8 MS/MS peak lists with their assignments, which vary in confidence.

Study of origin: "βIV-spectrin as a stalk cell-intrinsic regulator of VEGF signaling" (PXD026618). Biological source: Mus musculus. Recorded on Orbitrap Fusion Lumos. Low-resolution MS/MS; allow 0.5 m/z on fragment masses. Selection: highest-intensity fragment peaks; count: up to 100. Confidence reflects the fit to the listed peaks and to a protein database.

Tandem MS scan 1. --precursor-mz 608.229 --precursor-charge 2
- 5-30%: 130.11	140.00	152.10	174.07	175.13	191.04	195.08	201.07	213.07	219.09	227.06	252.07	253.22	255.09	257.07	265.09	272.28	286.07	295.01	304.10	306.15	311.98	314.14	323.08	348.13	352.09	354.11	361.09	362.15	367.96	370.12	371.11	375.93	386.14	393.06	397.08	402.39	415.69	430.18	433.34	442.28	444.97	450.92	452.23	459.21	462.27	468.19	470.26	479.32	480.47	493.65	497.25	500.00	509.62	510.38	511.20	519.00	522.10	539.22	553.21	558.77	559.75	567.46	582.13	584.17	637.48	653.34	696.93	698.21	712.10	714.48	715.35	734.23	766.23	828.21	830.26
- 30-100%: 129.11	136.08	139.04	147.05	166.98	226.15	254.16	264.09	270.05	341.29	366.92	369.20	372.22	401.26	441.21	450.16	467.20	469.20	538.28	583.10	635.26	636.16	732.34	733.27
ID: MSS(ph)PPPS(ph)PQK
Estimated confidence: good
Not ruled out: nothing close
Theoretical neutral mass: 1214.4444 Da
Share of listed intensity explained: 24%
Annotated peaks:
y1-H2O	129.11
y1	147.05
a2	191.04
b2-H2O	201.07
b2	219.09
y2-H2O	257.07
y7-H3PO4^2 or y6^2	366.92
y3	372.22
b3	386.14
y4-H3PO4	441.21
y5-H3PO4	538.28
y6-H3PO4	635.26
y5	636.16
y7-H3PO4	732.34
y6	733.27
y6 13C	734.23
y7	830.26

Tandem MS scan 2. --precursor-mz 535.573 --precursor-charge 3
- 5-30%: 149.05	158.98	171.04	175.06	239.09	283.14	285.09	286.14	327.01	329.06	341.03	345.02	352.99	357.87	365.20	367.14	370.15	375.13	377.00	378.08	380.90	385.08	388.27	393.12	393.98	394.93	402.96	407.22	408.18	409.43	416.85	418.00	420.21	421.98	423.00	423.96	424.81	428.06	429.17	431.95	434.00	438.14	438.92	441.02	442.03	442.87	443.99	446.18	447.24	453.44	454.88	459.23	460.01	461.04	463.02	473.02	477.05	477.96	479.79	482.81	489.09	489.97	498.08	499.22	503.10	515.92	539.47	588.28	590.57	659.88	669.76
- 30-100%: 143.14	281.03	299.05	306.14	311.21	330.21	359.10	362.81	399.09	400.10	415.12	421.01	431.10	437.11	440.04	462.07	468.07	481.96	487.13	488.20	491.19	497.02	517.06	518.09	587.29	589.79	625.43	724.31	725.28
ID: S(ph)TSATDTHHVELAR
Estimated confidence: tentative
Not ruled out: STS(ph)ATDTHHVELAR, speculative; ST(ph)SATDTHHVELAR, speculative
The peaks do not settle the modification site.
Annotated peaks, taking the likeliest candidate:
b2-H3PO4	171.04
y1	175.06
b4-H3PO4	329.06
y3	359.10
y7^2	431.10
y8^2	481.96
y4	488.20
y4 13C	489.09
precursor-H3PO4^3	503.10
y9^2	539.47
y5	587.29
y5 13C	588.28
y10^2	589.79
y11^2	625.43
y6	724.31
y6 13C	725.28

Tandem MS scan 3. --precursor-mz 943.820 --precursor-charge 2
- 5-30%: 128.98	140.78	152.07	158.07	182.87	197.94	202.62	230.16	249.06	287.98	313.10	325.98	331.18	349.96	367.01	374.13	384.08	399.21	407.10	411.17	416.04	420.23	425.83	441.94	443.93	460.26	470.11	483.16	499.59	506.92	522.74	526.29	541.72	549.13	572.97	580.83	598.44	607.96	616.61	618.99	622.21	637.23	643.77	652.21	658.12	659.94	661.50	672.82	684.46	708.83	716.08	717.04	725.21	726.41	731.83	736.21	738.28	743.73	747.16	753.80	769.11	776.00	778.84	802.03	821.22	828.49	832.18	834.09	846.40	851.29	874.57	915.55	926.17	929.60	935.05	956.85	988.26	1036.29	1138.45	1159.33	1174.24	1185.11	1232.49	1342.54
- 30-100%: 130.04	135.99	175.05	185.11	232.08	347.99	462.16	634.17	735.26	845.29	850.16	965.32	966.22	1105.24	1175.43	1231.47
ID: TTQEGS(ph)S(ph)ADDTGDTEGR
Estimated confidence: fair
Not ruled out: T(ph)TQEGSS(ph)ADDTGDTEGR, speculative; TT(ph)QEGSS(ph)ADDTGDTEGR, speculative; T(ph)TQEGS(ph)SADDTGDTEGR, speculative
The peaks do not settle the modification site.
Annotated peaks, taking the likeliest candidate:
y1-NH3	158.07
y1 or a2	175.05
b2-H2O	185.11
y2	232.08
b3-H2O	313.10
b3	331.18
y8^2	425.83
b4	460.26
y4	462.16
y9^2	483.16
y6	634.17
y7	735.26
y7 13C	736.21
y14^2	778.84
b7-NH3	834.09
y8	850.16
precursor-H2O^2	935.05
y9	965.32
y10	1036.29
y11-H3PO4	1105.24

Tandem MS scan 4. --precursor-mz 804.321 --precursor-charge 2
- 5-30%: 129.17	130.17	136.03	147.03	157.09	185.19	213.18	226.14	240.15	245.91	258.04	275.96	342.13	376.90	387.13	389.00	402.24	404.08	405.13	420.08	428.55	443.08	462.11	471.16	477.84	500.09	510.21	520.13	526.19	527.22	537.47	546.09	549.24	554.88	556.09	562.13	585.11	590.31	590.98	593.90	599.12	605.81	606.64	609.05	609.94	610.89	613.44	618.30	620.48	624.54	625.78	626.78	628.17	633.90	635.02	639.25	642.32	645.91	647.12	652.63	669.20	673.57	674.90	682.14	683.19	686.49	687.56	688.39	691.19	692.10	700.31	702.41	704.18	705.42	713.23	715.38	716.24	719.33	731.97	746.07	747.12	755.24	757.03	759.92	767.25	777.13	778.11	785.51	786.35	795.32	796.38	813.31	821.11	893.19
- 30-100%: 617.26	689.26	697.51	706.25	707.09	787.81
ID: RKGSDS(ph)S(ph)IPDEEK
Estimated confidence: tentative
Not ruled out: RKGS(ph)DSS(ph)IPDEEK, speculative; RKGS(ph)DS(ph)SIPDEEK, speculative
The peaks do not settle the modification site.
Annotated peaks, taking the likeliest candidate:
y1	147.03
y2	275.96
b3	342.13
y3	405.13
y4	520.13
b5-H2O	526.19
y5	617.26
y5 13C	618.30
precursor-H2O^2	795.32

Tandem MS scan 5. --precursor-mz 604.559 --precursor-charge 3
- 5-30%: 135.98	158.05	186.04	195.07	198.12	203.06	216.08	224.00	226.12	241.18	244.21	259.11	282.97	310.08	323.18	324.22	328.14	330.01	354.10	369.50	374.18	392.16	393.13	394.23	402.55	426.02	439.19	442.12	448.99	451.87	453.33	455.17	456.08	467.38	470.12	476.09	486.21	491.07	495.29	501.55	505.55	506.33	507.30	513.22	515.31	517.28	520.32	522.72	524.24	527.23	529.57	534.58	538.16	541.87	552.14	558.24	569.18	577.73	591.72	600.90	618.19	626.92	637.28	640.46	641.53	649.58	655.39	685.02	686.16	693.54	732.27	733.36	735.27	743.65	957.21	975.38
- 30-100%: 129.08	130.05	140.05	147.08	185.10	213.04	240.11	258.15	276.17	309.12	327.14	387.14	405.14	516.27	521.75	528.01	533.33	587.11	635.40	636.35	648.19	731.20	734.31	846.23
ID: ETNVS(ph)KEDT(ph)DQEEK
Estimated confidence: good
Not ruled out: nothing close
Theoretical neutral mass: 1810.6547 Da
Share of listed intensity explained: 23%
Annotated peaks:
y1-H2O	129.08
y1	147.08
a2 or y3^2	203.06
b2-H2O	213.04
y2	276.17
b3-H2O	327.14
y3	405.14
b5-H3PO4	513.22
y12^3	528.01
y4	533.33
b10^2	640.46
y5	648.19
b11-H3PO4^2	655.39
y6-H3PO4	731.20
y6-H3PO4 13C	732.27
y11^2	734.31
y8-H3PO4	975.38

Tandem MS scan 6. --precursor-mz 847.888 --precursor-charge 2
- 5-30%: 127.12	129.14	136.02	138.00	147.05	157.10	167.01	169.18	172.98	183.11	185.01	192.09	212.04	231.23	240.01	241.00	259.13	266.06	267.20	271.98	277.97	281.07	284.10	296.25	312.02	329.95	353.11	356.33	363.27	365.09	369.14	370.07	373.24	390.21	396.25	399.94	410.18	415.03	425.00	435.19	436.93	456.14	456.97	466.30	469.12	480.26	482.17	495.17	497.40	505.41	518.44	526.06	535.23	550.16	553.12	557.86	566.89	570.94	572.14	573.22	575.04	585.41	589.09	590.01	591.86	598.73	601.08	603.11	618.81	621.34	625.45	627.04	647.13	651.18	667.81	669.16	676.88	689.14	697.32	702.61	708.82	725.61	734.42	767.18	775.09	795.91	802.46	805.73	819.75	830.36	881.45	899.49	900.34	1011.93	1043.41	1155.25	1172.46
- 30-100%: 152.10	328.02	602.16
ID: ALGS(ph)LEGSPSLPDQDK at M+1
Estimated confidence: good
Not ruled out: ALGSLEGS(ph)PSLPDQDK at M+1, speculative
The peaks do not settle the modification site.
Theoretical neutral mass: 1692.7608 Da
Share of listed intensity explained: 18%
Annotated peaks, taking the likeliest candidate:
y1	147.05
a2	157.10
b2-H2O	167.01
b2	185.01
y3	390.21
y5	602.16
y5 13C	603.11
b6	651.18
b8-H3PO4 or y6-H2O	697.32
y7	802.46
b10-H3PO4 or y8-H2O	881.45
y8	899.49
y10	1043.41
y11	1172.46

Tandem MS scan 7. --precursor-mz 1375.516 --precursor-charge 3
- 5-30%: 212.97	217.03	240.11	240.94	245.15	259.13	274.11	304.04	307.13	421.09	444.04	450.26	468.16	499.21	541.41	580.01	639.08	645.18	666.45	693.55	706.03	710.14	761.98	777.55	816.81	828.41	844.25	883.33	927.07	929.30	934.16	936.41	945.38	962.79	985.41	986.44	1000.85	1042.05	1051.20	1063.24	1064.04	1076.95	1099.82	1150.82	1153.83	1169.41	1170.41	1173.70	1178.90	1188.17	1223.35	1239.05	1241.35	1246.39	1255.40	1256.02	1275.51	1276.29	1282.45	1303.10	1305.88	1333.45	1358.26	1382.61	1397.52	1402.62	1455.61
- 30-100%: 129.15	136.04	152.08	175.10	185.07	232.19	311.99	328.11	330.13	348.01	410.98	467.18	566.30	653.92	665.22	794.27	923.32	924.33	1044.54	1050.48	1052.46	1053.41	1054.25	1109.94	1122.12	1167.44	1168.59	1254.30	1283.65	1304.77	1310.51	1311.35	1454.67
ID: VLDEEGS(ph)EREFEEDS(ph)DEKEEEGDDDEEEVVYER
Estimated confidence: firm
Not ruled out: nothing close
Theoretical neutral mass: 4123.5264 Da
Share of listed intensity explained: 33%
Annotated peaks:
imm Y	136.04
y1	175.10
a2	185.07
b2	212.97
y2	304.04
b3	328.11
y3	467.18
y3 13C	468.16
b9-H3PO4^2	499.21
y4	566.30
y5	665.22
y6	794.27
y7	923.32
y7 13C	924.33
y16^2	985.41
y8	1052.46
y9	1167.44
y10	1282.45
y31^3	1304.77
y11	1397.52
y12	1454.67
y12 13C	1455.61

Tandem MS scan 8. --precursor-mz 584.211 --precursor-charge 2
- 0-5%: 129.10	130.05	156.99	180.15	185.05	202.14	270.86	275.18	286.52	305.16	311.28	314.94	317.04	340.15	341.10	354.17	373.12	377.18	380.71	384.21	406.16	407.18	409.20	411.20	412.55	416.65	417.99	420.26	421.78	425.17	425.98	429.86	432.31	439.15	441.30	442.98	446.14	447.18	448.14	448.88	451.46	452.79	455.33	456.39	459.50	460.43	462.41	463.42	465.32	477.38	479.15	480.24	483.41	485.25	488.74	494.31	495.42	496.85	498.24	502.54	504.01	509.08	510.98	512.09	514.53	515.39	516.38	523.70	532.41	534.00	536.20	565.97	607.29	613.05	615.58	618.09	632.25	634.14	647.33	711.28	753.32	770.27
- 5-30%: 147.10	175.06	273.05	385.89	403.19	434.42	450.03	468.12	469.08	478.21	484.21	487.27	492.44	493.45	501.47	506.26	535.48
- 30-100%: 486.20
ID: not identified